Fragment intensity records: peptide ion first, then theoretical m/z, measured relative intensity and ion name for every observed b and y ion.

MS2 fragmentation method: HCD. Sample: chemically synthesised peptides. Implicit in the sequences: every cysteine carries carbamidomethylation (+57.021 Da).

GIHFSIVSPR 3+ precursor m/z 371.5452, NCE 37
136.589/46 "y2(2+)";
171.113/20 "b2";
175.119/821 "y1";
180.106/9 "y3(2+)";
272.172/486 "y2";
308.172/672 "b3";
359.204/999 "y3";
455.240/139 "b4";
458.272/671 "y4";
542.272/195 "b5";
571.356/20 "y5";
655.356/17 "b6";
658.388/9 "y6"

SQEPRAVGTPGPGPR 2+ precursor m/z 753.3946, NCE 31
175.119/22 "y1";
216.098/104 "b2";
272.172/20 "y2";
345.140/42 "b3";
426.246/21 "y4";
580.320/74 "y6";
581.328/999 "y12(2+)";
598.294/36 "b5";
645.849/16 "y13(2+)";
669.331/14 "b6";
681.368/17 "y7";
738.389/155 "y8";
768.400/26 "b7";
825.421/17 "b8";
837.458/45 "y9";
908.495/92 "y10";
926.469/90 "b9";
1080.543/69 "b11";
1234.617/36 "b13";
1331.670/12 "b14"

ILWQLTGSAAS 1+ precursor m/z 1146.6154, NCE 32
177.087/26 "y2";
227.175/385 "b2";
248.124/16 "y3";
392.178/32 "y5";
413.255/442 "b3";
493.225/103 "y6";
541.313/999 "b4";
606.309/108 "y7";
654.397/412 "b5";
734.368/23 "y8";
755.445/92 "b6";
812.466/74 "b7";
899.499/53 "b8";
920.447/17 "y9";
970.536/48 "b9"

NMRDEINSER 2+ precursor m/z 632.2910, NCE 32
175.119/999 "y1";
304.162/88 "y2";
391.194/120 "y3";
505.237/139 "y4";
509.749/80 "y8(2+)";
517.219/201 "b4";
575.269/117 "y9(2+)";
618.321/236 "y5";
646.261/227 "b5";
747.363/285 "y6";
759.345/133 "b6";
862.390/383 "y7";
873.388/169 "b7";
960.420/95 "b8";
1089.463/360 "b9"

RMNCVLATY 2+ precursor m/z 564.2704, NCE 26
182.081/445 "y1";
281.615/27 "b4(2+)";
283.129/624 "y2";
288.149/6 "b2";
331.149/183 "b5(2+)";
354.166/68 "y3";
387.691/210 "b6(2+)";
402.192/14 "b3";
423.210/127 "b7(2+)";
467.250/17 "y4";
473.733/184 "b8(2+)";
562.222/88 "b4";
661.291/384 "b5";
774.375/656 "b6";
845.412/999 "b7";
946.460/364 "b8"